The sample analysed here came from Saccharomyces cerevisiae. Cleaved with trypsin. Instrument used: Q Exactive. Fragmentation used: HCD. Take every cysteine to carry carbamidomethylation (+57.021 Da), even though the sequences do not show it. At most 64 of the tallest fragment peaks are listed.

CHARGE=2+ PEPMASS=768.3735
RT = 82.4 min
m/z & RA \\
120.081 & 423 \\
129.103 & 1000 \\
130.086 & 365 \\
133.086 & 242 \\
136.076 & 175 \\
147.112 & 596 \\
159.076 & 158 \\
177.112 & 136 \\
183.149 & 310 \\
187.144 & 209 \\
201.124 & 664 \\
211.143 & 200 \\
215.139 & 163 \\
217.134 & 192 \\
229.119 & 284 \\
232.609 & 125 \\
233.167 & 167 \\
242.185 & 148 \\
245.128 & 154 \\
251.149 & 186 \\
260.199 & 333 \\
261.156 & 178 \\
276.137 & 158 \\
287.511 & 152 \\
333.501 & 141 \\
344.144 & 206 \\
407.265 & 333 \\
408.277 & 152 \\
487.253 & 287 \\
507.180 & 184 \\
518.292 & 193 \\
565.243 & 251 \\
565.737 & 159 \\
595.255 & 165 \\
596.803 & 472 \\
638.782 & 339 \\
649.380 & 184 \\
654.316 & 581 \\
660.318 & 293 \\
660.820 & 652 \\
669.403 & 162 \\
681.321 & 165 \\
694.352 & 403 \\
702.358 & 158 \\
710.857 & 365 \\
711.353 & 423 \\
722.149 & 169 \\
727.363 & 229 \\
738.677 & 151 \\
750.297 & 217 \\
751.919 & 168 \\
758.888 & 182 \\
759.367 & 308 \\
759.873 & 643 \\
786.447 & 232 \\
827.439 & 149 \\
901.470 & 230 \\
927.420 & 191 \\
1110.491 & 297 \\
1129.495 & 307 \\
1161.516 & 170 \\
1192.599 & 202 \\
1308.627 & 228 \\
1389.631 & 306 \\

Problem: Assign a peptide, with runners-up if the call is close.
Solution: DLDM[Dioxidation]KDHLEFLK - 0.90

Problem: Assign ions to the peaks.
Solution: 120.081 -> imm(F), 129.103 -> y1-H2O, 130.086 -> y1-NH3, 147.112 -> y1, 201.124 -> a2, 229.119 -> b2, 242.185 -> y2-H2O, 251.149 -> int. HL, 260.199 -> y2, 344.144 -> b3, 407.265 -> y3, 507.180 -> b4, 518.292 -> y4-H2O, 565.243 -> b9 2+, 596.803 -> y9 2+, 638.782 -> b10 2+, 649.380 -> y5, 654.316 -> y10 2+, 710.857 -> y11 2+, 711.353 -> y11 2+ isotope, 750.297 -> b6, 759.367 -> precursor-H2O 2+, 786.447 -> y6, 901.470 -> y7, 1129.495 -> b9, 1192.599 -> y9, 1389.631 -> b11

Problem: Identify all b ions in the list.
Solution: b2, b3, b4, b6, b9, b10 and b11.